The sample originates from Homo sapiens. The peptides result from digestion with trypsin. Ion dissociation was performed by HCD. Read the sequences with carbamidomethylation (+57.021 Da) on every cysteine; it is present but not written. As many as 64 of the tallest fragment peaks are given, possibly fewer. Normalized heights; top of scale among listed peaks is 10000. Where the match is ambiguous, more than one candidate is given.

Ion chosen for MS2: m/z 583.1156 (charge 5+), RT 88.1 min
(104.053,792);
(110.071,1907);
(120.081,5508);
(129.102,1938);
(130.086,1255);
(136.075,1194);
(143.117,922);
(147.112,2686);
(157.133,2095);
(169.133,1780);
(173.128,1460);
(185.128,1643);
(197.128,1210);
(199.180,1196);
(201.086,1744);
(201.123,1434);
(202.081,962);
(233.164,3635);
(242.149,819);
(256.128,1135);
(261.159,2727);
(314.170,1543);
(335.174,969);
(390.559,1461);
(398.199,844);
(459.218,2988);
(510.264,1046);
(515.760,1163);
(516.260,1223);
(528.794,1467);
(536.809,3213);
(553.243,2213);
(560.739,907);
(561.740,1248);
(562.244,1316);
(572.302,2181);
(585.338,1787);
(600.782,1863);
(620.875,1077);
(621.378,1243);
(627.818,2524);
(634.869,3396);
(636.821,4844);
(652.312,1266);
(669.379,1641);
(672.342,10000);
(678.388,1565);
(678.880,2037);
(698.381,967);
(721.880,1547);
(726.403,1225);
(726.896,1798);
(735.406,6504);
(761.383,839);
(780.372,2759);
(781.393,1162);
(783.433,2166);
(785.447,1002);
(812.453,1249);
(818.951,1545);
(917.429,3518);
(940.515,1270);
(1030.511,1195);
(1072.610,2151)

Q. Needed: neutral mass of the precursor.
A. M = (m/z − 1.00728) × 5 = 2910.542 Da.

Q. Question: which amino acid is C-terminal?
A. Lysine, K.

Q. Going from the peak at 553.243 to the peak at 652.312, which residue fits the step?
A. The match is valine (V): gap 99.069, residue mass 99.068.

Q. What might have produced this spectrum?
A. FLVGKREEIPVSNVAELLHQVSMGMK (99%)

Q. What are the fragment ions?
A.
104.053,imm(M)
110.071,imm(H)
120.081,imm(F)
129.102,y1-H2O
130.086,y1-NH3
147.112,y1
169.133,internal-PV-CO
197.128,internal-PV
201.086,internal-AE
202.081,internal-SN
233.164,a2
261.159,b2
314.170,internal-AEL
335.174,y3
390.559,b10^3
398.199,internal-PVSN
459.218,y8^2
515.760,y9^2
516.260,y9^2 isotope
536.809,b9^2
553.243,y5
572.302,y10^2
585.338,b10^2
627.818,y11-H2O^2
634.869,b11^2
636.821,y11^2
652.312,y6
669.379,b12-H2O^2
672.342,y12^2
678.388,b12^2
721.880,y13^2
726.403,b13-H2O^2
726.896,b13-NH3^2
735.406,b13^2
780.372,y7
917.429,y8
1030.511,y9
1072.610,b9

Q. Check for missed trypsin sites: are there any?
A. 2 skipped, after K5 and R6.

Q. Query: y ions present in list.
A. y1, y3, y5, y6, y7, y8, y9, y10, y11, y12 and y13.

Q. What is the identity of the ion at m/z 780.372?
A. Ion: y7. m/z: 780.372. Corresponds to the last 7 residues (QVSMGMK), charge 1+.

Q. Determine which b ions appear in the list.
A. b2, b9, b10, b11, b12 and b13.